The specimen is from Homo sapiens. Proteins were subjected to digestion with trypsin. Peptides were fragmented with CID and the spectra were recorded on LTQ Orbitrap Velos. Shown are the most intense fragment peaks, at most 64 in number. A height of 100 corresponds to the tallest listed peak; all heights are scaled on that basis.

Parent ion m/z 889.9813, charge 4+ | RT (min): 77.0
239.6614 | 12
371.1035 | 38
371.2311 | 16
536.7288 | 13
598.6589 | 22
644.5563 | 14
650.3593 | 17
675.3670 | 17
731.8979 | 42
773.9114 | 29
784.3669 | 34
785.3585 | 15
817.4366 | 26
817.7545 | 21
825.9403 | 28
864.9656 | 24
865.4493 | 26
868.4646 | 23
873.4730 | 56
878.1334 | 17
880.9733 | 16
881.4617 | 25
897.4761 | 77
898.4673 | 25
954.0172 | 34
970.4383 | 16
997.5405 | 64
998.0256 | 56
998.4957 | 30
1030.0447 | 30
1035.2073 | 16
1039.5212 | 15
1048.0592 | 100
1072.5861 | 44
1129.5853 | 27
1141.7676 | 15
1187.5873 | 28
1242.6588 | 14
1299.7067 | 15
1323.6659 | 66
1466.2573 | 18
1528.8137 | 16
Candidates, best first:
1) LLVQDKFEVLNYTSIPIFLPEVTIGAHQTDR (90%)
Chemical formula: C164H258N40O48
Explained intensity: 59%
Bond coverage: 10 of 30
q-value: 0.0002
Source protein: NADH dehydrogenase [ubiquinone] 1 alpha subcomplex subunit 10, mitochondrial (NDUFA10, O95299)
Residues: 296-326
Measured neutral mass: 3555.896 Da
Peaks accounted for: 598.66: y_16³⁺; 650.36: b_11²⁺; 731.90: b_12²⁺; 773.91: b_13-NH3²⁺; 784.37: y_7; 817.44: b_14-NH3²⁺; 825.94: b_14²⁺; 873.47: b_15-H2O²⁺; 897.48: y_16²⁺; 954.02: y_17²⁺; 997.54: y_18²⁺; 998.50: y_9; 1035.21: y_27³⁺; 1048.06: y_19²⁺; 1072.59: b_9; 1129.59: y_20²⁺; 1299.71: b_11; 1323.67: y_12